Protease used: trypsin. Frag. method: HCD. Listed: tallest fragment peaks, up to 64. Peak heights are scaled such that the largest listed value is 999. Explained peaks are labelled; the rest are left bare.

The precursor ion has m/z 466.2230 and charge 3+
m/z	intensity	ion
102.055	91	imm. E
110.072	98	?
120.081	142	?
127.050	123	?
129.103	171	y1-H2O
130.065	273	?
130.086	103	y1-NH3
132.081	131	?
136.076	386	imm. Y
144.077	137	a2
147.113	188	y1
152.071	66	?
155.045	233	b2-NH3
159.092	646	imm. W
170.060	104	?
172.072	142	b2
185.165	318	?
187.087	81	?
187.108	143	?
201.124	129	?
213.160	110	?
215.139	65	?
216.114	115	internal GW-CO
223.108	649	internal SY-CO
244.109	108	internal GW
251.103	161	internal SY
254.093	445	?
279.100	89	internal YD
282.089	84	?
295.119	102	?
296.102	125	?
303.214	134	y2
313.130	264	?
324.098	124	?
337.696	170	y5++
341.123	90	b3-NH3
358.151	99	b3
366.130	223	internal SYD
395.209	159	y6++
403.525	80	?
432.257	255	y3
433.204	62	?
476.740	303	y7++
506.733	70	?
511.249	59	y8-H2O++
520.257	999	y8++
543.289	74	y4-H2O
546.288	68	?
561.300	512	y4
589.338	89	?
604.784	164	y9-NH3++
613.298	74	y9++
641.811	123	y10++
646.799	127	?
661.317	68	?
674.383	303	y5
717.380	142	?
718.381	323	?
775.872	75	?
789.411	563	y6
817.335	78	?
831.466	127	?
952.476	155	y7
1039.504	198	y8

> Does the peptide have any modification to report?
None to report.

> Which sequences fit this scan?
NGWSYDIEERK (confidence 99%)